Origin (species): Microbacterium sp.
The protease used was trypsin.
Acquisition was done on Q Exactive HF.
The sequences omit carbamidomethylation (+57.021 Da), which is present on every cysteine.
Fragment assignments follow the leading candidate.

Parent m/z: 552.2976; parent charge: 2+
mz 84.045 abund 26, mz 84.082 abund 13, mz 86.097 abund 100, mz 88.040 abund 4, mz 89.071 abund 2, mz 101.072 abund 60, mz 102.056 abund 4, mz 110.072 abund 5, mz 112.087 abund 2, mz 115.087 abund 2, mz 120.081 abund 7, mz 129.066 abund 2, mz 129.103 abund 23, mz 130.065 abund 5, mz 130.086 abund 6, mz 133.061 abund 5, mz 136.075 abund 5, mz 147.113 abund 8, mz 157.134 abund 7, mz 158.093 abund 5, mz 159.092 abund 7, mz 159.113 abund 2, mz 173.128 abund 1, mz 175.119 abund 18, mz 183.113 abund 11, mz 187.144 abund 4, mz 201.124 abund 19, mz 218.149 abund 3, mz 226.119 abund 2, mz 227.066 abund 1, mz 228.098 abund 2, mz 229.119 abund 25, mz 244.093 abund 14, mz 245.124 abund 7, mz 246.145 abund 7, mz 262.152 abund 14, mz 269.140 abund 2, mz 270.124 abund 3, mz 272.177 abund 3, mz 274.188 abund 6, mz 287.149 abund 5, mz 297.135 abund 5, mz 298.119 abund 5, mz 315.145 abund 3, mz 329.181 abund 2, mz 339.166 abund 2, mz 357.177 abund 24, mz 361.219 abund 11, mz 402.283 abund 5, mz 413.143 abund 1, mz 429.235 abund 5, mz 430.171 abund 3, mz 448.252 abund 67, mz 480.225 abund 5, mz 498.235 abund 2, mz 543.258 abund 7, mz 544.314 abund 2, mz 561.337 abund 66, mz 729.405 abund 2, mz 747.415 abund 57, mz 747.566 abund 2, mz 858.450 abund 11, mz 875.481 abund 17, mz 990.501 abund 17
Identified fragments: imm Q-NH3 84.05; imm L/I 86.10; imm D 88.04; imm Q 101.07; imm R-NH3 112.09; y1-NH3 158.09; imm W 159.09; y1 175.12; a2 201.12; b2 229.12; internal DQ 244.09; y2-NH3 245.12; y2 262.15; internal QW-CO 287.15; internal QW 315.15; a3 329.18; b3-H2O 339.17; b3 357.18; y3 361.22; y7-H2O^2+ 429.24; internal DQW 430.17; y4 448.25; b4 543.26; y5-NH3 544.31; y5 561.34; y6-H2O 729.41; y6 747.42; y7-NH3 858.45; y7 875.48; y8 990.50
Top candidate: LDQWISVSR
Confidence in the match: 0.99
Other candidates: none close
Cleavages seen: 8 of 8; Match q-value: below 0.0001; Measured neutral mass: 1102.581 Da